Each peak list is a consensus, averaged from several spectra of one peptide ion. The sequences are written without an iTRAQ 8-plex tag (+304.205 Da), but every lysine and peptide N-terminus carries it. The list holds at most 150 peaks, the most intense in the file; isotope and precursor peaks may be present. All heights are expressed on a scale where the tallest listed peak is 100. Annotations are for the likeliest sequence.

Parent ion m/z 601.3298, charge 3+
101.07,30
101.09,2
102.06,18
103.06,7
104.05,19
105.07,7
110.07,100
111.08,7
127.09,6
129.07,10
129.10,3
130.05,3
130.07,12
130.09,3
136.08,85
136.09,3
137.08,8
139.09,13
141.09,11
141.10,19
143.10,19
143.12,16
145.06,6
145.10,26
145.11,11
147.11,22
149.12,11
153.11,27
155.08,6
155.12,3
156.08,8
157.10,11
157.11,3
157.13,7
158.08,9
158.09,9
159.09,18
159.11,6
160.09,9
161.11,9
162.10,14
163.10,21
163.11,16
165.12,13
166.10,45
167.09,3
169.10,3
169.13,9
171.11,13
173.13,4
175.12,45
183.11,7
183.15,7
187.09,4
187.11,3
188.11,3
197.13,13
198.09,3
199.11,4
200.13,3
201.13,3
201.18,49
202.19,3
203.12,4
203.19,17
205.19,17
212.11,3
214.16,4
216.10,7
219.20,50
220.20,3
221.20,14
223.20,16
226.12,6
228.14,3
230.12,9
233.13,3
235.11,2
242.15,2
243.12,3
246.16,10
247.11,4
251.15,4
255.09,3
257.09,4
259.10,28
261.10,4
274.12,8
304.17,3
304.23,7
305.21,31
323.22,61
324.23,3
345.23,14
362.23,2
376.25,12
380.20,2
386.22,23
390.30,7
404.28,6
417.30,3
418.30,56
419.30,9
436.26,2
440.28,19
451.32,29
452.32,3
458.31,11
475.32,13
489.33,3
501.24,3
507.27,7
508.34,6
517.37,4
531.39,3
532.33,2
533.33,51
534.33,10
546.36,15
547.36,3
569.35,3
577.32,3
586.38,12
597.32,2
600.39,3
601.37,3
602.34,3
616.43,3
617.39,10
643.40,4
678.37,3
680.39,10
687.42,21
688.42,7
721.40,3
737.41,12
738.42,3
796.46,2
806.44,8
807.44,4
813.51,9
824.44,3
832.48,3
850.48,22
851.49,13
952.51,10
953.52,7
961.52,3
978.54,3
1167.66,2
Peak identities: 136.08 = imm Y, 418.30 = b1, 533.33 = b2, 175.12 = y1, 305.21 = tag ion, 101.07 = imm Q, 850.48 = y7, 687.42 = y6, 345.23 = y3, 851.49 = y7 13C, 737.41 = b4, 586.38 = y5, 458.31 = y4, 246.16 = y2, 952.51 = b6, 680.39 = b3, 534.33 = b2 13C, 158.09 = y1-17, 419.30 = b1 13C, 806.44 = b5-18, 137.08 = imm Y 13C, 390.30 = a1, 688.42 = y6 13C, 953.52 = b6 13C, 807.44 = b5-18 13C, 824.44 = b5, 569.35 = y5-17, 978.54 = y8, 738.42 = b4 13C, 157.11 = y1-18, 961.52 = y8-17, 832.48 = y7-18, 796.46 = a5
Sequence: LDFGSQYTQLVAR
Match probability: 99%
Formula: C74[13C]7H128N21[15N]O24
Intensity explained: 30%
Organism: Escherichia coli
Stretches of unproven order: none

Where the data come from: Origin (species): Escherichia coli. Fragmentation method: HCD.